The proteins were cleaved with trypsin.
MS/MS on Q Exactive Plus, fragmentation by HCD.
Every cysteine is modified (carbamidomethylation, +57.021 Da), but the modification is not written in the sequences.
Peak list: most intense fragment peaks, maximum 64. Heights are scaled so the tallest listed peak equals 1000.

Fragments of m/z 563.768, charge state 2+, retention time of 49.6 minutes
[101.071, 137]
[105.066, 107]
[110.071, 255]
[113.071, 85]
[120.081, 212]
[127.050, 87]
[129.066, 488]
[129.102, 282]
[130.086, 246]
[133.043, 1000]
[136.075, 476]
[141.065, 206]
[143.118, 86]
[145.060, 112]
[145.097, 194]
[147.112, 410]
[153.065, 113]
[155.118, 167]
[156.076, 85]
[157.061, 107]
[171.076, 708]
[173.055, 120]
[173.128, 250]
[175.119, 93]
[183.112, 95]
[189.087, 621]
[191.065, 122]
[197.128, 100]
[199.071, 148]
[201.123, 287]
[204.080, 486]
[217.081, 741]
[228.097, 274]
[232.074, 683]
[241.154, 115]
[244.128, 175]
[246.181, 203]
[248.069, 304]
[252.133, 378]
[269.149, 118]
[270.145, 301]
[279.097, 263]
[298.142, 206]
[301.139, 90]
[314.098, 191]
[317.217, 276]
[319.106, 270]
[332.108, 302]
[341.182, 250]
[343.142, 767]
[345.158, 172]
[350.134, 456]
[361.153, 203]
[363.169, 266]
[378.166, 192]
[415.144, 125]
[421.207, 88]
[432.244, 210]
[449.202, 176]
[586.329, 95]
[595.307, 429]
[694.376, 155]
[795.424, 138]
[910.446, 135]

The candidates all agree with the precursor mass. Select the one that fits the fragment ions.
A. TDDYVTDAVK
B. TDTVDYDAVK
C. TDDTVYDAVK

Select C (TDDTVYDAVK). Matched fragment ions of the b and y series: 8 for A, 7 for B and 10 for C.

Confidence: 0.99
Fragment ions: y1-H2O (129.102); y1-NH3 (130.086); imm. Y (136.075); y1 (147.112); a2 (189.087); b2-H2O (199.071); b2 (217.081); y2 (246.181); b3-H2O (314.098); y3 (317.217); b3 (332.108); internal-YDA (350.134); internal-VYD (378.166); b4-H2O (415.144); y4 (432.244); internal-VYDA (449.202); y5 (595.307); y6 (694.376); y7 (795.424); y8 (910.446)